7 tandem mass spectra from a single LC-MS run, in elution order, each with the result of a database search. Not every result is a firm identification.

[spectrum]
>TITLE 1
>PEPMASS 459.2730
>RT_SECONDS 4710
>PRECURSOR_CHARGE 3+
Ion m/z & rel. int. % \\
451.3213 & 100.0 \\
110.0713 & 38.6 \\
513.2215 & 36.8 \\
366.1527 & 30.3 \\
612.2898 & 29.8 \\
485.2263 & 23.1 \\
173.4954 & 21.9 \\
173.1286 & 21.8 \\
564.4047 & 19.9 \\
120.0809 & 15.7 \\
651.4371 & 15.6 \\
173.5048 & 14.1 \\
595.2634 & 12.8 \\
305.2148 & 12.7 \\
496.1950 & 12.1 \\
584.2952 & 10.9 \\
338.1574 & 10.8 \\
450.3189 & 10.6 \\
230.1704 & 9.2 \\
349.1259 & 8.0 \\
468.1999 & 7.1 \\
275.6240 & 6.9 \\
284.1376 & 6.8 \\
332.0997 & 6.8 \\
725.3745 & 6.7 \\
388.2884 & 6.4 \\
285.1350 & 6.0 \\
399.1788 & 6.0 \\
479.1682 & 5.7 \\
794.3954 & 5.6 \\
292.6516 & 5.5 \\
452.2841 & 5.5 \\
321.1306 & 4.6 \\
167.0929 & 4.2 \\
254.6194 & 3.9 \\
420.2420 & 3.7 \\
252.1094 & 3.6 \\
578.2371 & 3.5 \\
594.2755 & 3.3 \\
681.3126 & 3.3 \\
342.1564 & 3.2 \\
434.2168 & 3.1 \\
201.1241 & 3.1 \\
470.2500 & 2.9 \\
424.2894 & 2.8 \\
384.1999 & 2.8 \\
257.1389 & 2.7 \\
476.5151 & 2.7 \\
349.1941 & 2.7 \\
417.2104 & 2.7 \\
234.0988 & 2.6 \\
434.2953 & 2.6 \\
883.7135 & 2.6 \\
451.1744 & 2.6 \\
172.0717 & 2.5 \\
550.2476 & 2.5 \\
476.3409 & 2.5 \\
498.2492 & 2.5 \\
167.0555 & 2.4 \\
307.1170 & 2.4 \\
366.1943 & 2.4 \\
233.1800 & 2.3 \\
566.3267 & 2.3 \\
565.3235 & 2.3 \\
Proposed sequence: NGGHFVISIK[+304.2071]
Probability: 0.99
Mods: a TMTpro tag on K10; Molecular formula: C57[13C]7H103N15[15N]2O16; Error: +2.0 ppm; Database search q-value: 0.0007; Taxon: Mus musculus
Identified fragments:
mz,ion
451.32,y(1)
564.40,y(2)
651.44,y(3)
172.07,b(2)
366.15,b(4)
513.22,b(5)
612.29,b(6)
725.37,b(7)
434.30,y(1)-NH3
349.13,b(4)-NH3
496.20,b(5)-NH3
594.28,b(6)-H2O
595.26,b(6)-NH3
794.40,b(8)-H2O
338.16,a(4)
485.23,a(5)
584.30,a(6)
173.13,internal IS-CO
201.12,internal IS
252.11,internal GGH
257.14,internal HF-CO
285.14,internal HF
342.16,internal GHF
399.18,internal GGHF
110.07,imm H
120.08,imm F
305.21,cleaved tag

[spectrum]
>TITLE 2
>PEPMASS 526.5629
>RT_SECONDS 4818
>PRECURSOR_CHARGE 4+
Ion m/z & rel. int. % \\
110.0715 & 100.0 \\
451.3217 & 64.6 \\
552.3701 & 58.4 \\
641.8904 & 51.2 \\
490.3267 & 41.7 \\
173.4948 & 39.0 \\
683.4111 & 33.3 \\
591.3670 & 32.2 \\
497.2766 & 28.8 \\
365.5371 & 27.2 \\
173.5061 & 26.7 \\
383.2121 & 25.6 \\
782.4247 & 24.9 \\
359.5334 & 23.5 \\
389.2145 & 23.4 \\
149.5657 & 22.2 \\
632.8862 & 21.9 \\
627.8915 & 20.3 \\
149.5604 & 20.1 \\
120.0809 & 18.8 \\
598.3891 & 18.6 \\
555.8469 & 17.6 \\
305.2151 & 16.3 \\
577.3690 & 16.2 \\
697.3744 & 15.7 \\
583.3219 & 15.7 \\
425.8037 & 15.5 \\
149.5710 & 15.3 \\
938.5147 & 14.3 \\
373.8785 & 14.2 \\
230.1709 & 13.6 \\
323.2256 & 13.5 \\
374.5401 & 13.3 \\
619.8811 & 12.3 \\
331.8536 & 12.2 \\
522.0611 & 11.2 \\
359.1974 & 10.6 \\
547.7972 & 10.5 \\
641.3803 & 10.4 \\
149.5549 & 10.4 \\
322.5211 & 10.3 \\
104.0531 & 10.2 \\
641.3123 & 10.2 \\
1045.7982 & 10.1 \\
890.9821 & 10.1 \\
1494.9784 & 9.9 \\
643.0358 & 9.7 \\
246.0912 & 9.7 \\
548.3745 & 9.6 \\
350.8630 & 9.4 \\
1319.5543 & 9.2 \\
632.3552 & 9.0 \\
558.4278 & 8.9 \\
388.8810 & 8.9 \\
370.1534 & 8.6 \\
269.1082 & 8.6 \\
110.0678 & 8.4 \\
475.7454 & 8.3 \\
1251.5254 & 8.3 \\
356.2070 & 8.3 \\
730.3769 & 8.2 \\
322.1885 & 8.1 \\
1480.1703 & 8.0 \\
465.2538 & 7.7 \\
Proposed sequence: [+304.2071]-K[+304.2071]LEMATHMTK[+304.2071] selected as M+1
Probability: 0.99
Mods: a TMTpro tag on the N-terminus, a TMTpro tag on K1 and a TMTpro tag on K10; Molecular formula: C74[13C]21H163N17[15N]6O24S2; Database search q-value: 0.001; Taxon: Mus musculus
Identified fragments:
mz,ion
451.32,y(1)
552.37,y(2)
683.41,y(3)
425.80,b(2) 2+
490.33,b(3) 2+
555.85,b(4) 2+
591.37,b(5) 2+
641.89,b(6) 2+
632.89,b(6)-H2O 2+
522.06,precursor-NH3 4+
370.15,internal THM
104.05,imm M
110.07,imm H
305.22,cleaved tag

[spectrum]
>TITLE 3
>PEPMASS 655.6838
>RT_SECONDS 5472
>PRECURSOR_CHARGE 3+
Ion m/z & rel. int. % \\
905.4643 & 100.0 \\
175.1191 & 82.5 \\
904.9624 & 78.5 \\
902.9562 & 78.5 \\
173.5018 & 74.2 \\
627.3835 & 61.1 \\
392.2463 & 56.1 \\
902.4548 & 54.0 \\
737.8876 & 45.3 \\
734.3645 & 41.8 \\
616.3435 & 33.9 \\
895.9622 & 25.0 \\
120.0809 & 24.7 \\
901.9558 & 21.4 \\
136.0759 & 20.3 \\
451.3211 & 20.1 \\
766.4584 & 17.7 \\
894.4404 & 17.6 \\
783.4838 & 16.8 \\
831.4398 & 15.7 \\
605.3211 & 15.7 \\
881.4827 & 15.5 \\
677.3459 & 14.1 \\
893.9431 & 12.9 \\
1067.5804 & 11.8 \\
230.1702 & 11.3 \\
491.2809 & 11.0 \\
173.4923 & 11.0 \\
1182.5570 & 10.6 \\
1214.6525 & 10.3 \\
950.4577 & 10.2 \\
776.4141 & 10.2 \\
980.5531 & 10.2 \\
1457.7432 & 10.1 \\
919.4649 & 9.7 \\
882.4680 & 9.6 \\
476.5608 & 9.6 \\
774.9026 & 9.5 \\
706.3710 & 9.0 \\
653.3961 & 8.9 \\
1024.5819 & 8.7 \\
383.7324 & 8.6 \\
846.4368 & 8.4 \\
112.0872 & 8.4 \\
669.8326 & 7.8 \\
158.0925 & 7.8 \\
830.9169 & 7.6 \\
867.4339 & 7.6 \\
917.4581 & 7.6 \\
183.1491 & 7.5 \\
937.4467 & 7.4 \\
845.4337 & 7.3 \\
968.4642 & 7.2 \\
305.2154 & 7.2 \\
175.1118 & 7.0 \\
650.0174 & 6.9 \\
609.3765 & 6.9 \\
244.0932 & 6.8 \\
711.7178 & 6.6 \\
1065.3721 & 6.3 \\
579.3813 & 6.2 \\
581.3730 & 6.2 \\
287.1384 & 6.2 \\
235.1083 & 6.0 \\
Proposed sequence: [+304.2071]-GEGGEFSVDRPIIER
Probability: 0.99
Mods: a TMTpro tag on the N-terminus; Molecular formula: C79[13C]7H138N22[15N]2O28; Error: +0.4 ppm; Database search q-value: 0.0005; Taxon: Mus musculus
Identified fragments:
mz,ion
175.12,y(1)
627.38,y(5)
783.48,y(6)
392.25,y(6) 2+
616.34,y(10) 2+
737.89,y(13) 2+
491.28,b(2)
605.32,b(4)
734.36,b(5)
968.46,b(7)
1182.56,b(9)
669.83,b(10) 2+
774.90,b(12) 2+
831.44,b(13) 2+
895.96,b(14) 2+
158.09,y(1)-NH3
287.14,y(2)-NH3
609.38,y(5)-H2O
766.46,y(6)-NH3
383.73,y(6)-NH3 2+
881.48,y(7)-NH3
980.55,y(8)-NH3
1067.58,y(9)-NH3
1214.65,y(10)-NH3
1457.74,y(13)-NH3
950.46,b(7)-H2O
706.37,a(5)
235.11,internal FS
244.09,internal EGG
112.09,imm R-NH3
120.08,imm F
305.22,cleaved tag

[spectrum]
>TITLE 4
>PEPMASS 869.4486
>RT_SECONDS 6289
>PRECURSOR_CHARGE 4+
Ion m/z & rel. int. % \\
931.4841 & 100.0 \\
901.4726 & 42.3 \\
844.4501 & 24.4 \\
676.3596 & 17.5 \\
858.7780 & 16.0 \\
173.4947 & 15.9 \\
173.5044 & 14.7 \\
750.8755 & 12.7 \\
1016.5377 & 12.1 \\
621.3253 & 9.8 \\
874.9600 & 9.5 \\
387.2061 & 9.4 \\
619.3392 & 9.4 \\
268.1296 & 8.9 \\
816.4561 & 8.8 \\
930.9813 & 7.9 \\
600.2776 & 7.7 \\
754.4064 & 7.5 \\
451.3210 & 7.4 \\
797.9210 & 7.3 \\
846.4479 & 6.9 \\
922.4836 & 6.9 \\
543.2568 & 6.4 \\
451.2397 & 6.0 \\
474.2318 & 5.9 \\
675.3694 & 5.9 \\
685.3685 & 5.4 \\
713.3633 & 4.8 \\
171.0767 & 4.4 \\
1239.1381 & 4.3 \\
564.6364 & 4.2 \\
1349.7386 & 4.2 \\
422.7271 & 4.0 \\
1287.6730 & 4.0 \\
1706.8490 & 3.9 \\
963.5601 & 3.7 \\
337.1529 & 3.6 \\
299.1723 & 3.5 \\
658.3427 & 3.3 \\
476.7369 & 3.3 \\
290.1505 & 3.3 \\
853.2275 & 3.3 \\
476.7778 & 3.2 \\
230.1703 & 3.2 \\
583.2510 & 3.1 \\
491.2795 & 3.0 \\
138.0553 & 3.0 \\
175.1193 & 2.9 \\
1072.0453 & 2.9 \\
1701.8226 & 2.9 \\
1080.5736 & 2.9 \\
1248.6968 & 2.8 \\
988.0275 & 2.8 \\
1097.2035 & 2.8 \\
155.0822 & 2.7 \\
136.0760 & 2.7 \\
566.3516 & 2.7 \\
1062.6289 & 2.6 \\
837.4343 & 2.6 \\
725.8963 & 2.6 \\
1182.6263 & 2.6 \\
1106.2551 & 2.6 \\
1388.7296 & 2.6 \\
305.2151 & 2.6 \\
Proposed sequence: [+304.2071]-GEQGPAGPP[+15.9949]GFQGLP[+15.9949]GPSGTTGEVGK[+304.2071]P[+15.9949]GER
Probability: 0.70
Identified fragments:
mz,ion
175.12,y(1)
474.23,y(4)
963.56,y(6)
1062.63,y(7)
1248.70,y(9)
1349.74,y(10)
675.37,y(10) 2+
725.90,y(11) 2+
754.41,y(12) 2+
797.92,y(13) 2+
846.45,y(14) 2+
564.64,y(14) 3+
874.96,y(15) 2+
931.48,y(16) 2+
621.33,y(16) 3+
988.03,y(17) 2+
1016.54,y(18) 2+
1080.57,y(19) 2+
1239.14,y(22) 2+
1287.67,y(23) 2+
858.78,y(23) 3+
491.28,b(2)
619.34,b(3)
676.36,b(4)
844.45,b(6)
901.47,b(7)
922.48,y(16)-H2O 2+
1072.05,y(19)-NH3 2+
816.46,a(6)
155.08,internal GP
171.08,internal P[+15.9949]G
268.13,internal GPP[+15.9949]
299.17,internal QGL
543.26,internal PP[+15.9949]GFQ
600.28,internal PP[+15.9949]GFQG
305.22,cleaved tag

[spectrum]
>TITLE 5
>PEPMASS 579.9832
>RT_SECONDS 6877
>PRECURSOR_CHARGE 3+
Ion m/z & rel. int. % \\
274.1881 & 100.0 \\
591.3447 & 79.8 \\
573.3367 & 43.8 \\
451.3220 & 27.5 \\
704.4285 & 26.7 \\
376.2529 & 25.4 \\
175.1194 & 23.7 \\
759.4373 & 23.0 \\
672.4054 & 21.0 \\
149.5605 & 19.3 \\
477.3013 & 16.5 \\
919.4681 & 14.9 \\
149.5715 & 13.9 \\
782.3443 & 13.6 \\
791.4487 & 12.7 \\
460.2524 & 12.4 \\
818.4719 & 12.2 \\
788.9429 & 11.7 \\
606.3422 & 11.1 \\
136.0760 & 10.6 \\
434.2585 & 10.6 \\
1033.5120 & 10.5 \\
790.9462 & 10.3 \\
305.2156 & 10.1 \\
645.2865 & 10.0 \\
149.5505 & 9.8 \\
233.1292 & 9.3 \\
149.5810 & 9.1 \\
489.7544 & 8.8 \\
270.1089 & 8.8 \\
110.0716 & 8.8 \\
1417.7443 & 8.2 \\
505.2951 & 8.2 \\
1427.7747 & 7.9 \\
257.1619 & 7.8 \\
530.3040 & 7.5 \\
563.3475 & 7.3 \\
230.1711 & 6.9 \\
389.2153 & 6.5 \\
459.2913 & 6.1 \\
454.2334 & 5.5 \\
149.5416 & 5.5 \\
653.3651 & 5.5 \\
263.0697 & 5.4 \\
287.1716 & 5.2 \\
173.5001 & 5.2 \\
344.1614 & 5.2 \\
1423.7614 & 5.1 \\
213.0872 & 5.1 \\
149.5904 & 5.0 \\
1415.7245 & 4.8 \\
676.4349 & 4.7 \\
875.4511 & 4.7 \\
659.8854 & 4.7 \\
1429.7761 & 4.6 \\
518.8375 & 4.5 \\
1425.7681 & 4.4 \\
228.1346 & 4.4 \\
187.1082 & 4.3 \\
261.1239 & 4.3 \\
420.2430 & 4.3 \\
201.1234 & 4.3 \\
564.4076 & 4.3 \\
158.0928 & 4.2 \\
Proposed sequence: [+304.2071]-ATNLNC[+57.0215]SVIADVR selected as M+1
Probability: 0.99
Mods: a TMTpro tag on the N-terminus and carbamidomethylation on C6; Molecular formula: C66[13C]7H126N20[15N]2O24S; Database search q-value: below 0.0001; Taxon: Mus musculus
Identified fragments:
mz,ion
175.12,y(1)
274.19,y(2)
389.22,y(3)
460.25,y(4)
573.34,y(5)
287.17,y(5) 2+
672.41,y(6)
759.44,y(7)
919.47,y(8)
1033.51,y(9)
376.25,b(1)
477.30,b(2)
591.34,b(3)
704.43,b(4)
818.47,b(5)
158.09,y(1)-NH3
257.16,y(2)-NH3
459.29,b(2)-H2O
563.35,a(3)
676.43,a(4)
187.11,internal SV
228.13,internal NL
305.22,cleaved tag

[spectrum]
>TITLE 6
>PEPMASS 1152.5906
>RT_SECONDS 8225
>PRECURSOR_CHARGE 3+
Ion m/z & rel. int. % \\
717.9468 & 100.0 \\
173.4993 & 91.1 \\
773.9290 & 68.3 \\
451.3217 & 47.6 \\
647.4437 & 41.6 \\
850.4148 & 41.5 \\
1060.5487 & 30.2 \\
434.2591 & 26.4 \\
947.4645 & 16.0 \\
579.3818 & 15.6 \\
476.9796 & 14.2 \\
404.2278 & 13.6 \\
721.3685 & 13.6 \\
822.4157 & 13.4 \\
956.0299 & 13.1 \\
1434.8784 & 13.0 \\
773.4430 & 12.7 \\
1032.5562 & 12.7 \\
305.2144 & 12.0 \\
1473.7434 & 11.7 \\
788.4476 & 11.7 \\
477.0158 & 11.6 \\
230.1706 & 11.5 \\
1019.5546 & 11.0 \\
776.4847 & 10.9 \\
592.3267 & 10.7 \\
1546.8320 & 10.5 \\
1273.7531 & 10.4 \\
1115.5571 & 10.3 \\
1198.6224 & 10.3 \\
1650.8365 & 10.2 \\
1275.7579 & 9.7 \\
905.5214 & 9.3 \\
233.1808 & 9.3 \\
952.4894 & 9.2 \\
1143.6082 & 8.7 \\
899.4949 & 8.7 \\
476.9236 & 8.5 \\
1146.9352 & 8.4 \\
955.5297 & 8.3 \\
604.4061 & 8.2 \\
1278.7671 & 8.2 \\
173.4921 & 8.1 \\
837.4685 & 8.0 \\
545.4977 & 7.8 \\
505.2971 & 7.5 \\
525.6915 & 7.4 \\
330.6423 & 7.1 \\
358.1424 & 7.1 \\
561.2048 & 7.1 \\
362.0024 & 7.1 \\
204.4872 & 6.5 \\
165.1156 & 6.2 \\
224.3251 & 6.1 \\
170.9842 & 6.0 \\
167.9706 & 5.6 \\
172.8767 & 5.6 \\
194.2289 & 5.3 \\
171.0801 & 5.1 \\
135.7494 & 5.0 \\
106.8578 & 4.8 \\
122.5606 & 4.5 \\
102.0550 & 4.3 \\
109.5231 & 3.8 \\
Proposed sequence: [+304.2071]-EASEEPLPMETEEEDPK[+304.2071]EEPVK[+304.2071] selected as M+1
Probability: 0.99
Mods: a TMTpro tag on the N-terminus, a TMTpro tag on K17 and a TMTpro tag on K22; Molecular formula: C131[13C]21H243N27[15N]6O54S; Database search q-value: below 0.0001; Taxon: Mus musculus
Identified fragments:
mz,ion
451.32,y(1)
647.44,y(3)
776.48,y(4)
905.52,y(5)
1434.88,y(7)
717.95,y(7) 2+
1019.55,y(12) 2+
434.26,b(1)
505.30,b(2)
592.33,b(3)
721.37,b(4)
850.41,b(5)
947.46,b(6)
1060.55,b(7)
822.42,a(5)
1032.56,a(7)
358.14,internal PME
788.45,internal PK[+304.2071]EE
102.06,imm E
305.21,cleaved tag

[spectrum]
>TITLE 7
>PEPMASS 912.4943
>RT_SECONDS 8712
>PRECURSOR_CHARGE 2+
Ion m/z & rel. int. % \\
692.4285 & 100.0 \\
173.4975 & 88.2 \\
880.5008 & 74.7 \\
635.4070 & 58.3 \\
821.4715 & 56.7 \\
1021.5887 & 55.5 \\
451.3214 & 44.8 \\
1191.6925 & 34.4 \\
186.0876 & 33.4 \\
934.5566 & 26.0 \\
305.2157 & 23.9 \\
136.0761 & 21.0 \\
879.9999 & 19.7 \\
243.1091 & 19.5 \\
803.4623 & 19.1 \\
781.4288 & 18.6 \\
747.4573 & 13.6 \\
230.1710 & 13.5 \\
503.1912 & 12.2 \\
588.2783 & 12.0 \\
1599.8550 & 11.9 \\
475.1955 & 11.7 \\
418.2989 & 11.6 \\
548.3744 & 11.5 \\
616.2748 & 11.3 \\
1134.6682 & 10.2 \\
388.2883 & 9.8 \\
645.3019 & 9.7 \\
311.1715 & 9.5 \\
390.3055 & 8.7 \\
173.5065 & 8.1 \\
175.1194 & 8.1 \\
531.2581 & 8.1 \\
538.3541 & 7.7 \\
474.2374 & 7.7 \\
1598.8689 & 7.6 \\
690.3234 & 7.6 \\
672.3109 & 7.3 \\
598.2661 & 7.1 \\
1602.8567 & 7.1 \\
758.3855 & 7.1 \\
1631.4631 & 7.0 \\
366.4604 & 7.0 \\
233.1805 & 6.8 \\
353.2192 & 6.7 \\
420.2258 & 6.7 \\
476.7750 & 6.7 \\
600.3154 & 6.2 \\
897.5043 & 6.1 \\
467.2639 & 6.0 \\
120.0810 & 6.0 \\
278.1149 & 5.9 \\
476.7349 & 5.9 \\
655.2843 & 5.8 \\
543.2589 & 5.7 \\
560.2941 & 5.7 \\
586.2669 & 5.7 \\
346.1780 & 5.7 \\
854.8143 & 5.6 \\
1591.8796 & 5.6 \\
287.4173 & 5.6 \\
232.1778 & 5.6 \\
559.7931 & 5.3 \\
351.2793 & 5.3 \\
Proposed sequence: NAGYGGLGLSIEGPSK[+304.2071]
Probability: 0.99
Mods: a TMTpro tag on K16; Molecular formula: C74[13C]7H131N19[15N]2O26; Error: -0.5 ppm; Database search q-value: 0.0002; Taxon: Mus musculus
Identified fragments:
mz,ion
451.32,y(1)
538.35,y(2)
635.41,y(3)
692.43,y(4)
821.47,y(5)
934.56,y(6)
1021.59,y(7)
1134.67,y(8)
1191.69,y(9)
186.09,b(2)
243.11,b(3)
690.32,b(8)
803.46,y(5)-H2O
503.19,b(6)-NH3
616.27,b(7)-NH3
672.31,b(8)-H2O
278.11,internal GYG
136.08,imm Y
305.22,cleaved tag

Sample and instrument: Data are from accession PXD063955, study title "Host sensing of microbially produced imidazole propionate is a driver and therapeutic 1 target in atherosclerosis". The sample material stems from Mus musculus. Digest: trypsin. The spectra come from Orbitrap Fusion, and fragmentation was by HCD.